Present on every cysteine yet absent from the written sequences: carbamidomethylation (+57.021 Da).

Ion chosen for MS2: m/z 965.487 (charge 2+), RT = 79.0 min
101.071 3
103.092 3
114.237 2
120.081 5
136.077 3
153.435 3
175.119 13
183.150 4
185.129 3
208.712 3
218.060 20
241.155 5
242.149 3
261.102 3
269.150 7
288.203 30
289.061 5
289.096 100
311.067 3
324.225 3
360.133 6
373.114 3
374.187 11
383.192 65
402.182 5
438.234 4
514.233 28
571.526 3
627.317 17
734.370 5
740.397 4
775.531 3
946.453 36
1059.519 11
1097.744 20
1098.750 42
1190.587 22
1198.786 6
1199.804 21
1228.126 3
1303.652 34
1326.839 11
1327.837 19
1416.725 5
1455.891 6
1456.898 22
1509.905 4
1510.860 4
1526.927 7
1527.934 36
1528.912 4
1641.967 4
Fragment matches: 175.119 = y1+, 288.203 = y2+, 734.370 = y6+, 946.453 = y8+, 1059.519 = y9+, 1190.587 = y10+, 1303.652 = y11+, 1416.725 = y12+, 269.150 = b2+, 383.192 = b3+, 514.233 = b4+, 627.317 = b5+, 740.397 = b6+, 241.155 = a2+
Best hit: [Delta:H(2)C(2)]-ELNMIIMLPDETTDLR [fairly high, 90%]
Mods: an acetaldehyde adduct on the N-terminus
Intensity explained: 41%
Source protein: Serpin B6 (SERPINB6, P35237)
Observed mass: 1928.959 Da
Stretches of unproven order: E1-L2, P9-D10, E11-D14

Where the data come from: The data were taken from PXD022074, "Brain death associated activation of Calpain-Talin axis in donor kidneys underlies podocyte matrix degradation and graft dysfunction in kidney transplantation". The sample comes from Homo sapiens. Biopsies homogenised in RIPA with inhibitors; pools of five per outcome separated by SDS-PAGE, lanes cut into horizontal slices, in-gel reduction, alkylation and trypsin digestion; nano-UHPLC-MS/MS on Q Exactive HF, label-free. The sample: run type: fraction series; material: kidney cortex biopsy, pooled; fraction: gel slice 16. The protease here was trypsin. Spectrometer: Q Exactive HF.